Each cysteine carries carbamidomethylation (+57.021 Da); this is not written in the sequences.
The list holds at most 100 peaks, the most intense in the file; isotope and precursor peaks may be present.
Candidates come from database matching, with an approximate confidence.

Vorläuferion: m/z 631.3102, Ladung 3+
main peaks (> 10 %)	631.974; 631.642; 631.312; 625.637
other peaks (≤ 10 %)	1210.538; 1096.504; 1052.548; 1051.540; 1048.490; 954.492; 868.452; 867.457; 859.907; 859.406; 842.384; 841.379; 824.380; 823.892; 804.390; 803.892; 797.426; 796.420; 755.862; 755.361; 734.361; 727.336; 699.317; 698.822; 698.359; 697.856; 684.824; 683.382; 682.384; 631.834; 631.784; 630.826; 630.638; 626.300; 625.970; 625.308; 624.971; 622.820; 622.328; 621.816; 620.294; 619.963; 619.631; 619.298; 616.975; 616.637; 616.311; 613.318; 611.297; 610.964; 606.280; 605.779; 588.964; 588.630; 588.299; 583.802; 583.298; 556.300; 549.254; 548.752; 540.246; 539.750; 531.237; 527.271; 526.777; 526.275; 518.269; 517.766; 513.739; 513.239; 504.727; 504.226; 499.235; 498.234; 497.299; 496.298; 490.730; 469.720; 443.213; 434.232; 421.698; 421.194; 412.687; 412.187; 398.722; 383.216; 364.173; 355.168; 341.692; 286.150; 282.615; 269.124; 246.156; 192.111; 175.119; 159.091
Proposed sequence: ERPDQTNPSANWLHAR - 99%
Formula: C80H122N28O26; Calculated monoisotopic mass: 1890.9085 Da; Bonds covered: 13 of 15; Measured neutral mass: 1890.909 Da
Labelled peaks:
| m/z | ion |
|---|---|
| 159.091 | imm(W) |
| 175.119 | y1 |
| 192.111 | y3++ |
| 246.156 | y2 |
| 269.124 | b2-NH3 |
| 286.150 | b2 |
| 341.692 | y5++ |
| 355.168 | b6-H2O++ |
| 364.173 | b6++ |
| 383.216 | y3 |
| 412.187 | b7-H2O++ |
| 412.687 | b7-H2O++ M+1 |
| 421.194 | b7++ |
| 421.698 | b7++ M+1 |
| 434.232 | y7++ |
| 469.720 | b8++ |
| 496.298 | y4 |
| 497.299 | y4 M+1 |
| 498.234 | b4 |
| 499.235 | b4 M+1 |
| 504.226 | b9-H2O++ |
| 504.727 | b9-H2O++ M+1 |
| 513.239 | b9++ |
| 513.739 | b9++ M+1 |
| 517.766 | y9-NH3++ |
| 518.269 | y9-NH3++ M+1 |
| 526.275 | y9++ |
| 526.777 | y9++ M+1 |
| 539.750 | b10-H2O++ |
| 548.752 | b10++ |
| 549.254 | b10++ M+1 |
| 583.298 | y10++ |
| 583.802 | y10++ M+1 |
| 588.299 | y15+++ |
| 588.630 | y15+++ M+1 |
| 588.964 | y15+++ M+2 |
| 605.779 | b11++ |
| 606.280 | b11++ M+1 |
| 625.308 | prec-H2O+++ |
| 625.637 | prec-NH3+++ |
| 625.970 | prec-NH3+++ M+1 |
| 626.300 | prec-NH3+++ M+2 |
| 631.312 | prec+++ |
| 631.642 | prec+++ M+1 |
| 631.974 | prec+++ M+2 |
| 682.384 | y5 |
| 683.382 | y5 M+1 |
| 697.856 | y12++ |
| 698.359 | y12++ M+1 |
| 698.822 | b12++ |
| 727.336 | b6 |
| 755.361 | b13++ |
| 755.862 | b13++ M+1 |
| 796.420 | y6 |
| 797.426 | y6 M+1 |
| 803.892 | y14++ |
| 804.390 | y14++ M+1 |
| 823.892 | b14++ |
| 841.379 | b7 |
| 842.384 | b7 M+1 |
| 859.406 | b15++ |
| 859.907 | b15++ M+1 |
| 867.457 | y7 |
| 954.492 | y8 |
| 1051.540 | y9 |
| 1052.548 | y9 M+1 |
| 1096.504 | b10 |
| 1210.538 | b11 |

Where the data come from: Recorded for this sample: run type: standard. Fragmentation method: HCD. Material: synthetic peptides.